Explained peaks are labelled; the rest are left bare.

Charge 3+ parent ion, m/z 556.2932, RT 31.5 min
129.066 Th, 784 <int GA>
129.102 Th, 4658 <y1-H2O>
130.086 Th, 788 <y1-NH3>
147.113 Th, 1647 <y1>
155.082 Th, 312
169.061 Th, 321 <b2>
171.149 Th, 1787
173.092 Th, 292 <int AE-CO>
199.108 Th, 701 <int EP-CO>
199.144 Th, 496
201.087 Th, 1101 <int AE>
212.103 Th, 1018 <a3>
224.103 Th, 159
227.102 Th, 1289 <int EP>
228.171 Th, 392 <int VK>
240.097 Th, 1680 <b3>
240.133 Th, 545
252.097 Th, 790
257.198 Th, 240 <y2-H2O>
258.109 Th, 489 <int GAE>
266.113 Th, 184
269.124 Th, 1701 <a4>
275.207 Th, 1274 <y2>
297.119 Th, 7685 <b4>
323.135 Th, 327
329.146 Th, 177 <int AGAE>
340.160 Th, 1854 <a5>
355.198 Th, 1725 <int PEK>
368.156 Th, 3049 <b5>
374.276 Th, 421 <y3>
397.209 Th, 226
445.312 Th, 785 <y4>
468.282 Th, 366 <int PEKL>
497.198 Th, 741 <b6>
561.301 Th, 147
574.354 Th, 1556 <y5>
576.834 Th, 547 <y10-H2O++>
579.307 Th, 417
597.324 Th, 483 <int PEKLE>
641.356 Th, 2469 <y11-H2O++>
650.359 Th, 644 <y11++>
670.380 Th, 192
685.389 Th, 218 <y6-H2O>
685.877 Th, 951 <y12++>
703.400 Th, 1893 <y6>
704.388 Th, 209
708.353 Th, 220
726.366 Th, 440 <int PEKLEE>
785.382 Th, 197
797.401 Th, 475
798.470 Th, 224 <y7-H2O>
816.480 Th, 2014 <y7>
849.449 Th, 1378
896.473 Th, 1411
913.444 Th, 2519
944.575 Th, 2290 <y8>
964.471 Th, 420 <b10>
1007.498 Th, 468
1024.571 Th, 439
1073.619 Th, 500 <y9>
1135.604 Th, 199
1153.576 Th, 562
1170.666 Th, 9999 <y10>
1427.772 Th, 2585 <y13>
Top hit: (-17.03)-QGAGAEPEKLEEAVKK
Estimated probability: 0.99
Close rivals: none in contention
Error: +0.2 ppm | Explained intensity: 82% | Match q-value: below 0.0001 | Source protein: Alanine--tRNA ligase (ALA1, A0A8S8ZG11) | Residues: 1073-1088 | Species: Sordaria macrospora | Precursor neutral mass: 1665.858 Da

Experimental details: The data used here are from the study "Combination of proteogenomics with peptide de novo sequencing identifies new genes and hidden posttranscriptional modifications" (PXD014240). Material from Sordaria macrospora was analysed. Sample details: strain: R19027 (wild type); genotype: wild type; genome: PRJNA391581; material: mycelium; time: 7 days; medium: BMM liquid medium; method: trypsin digestion, pH 8. For digestion, trypsin was used.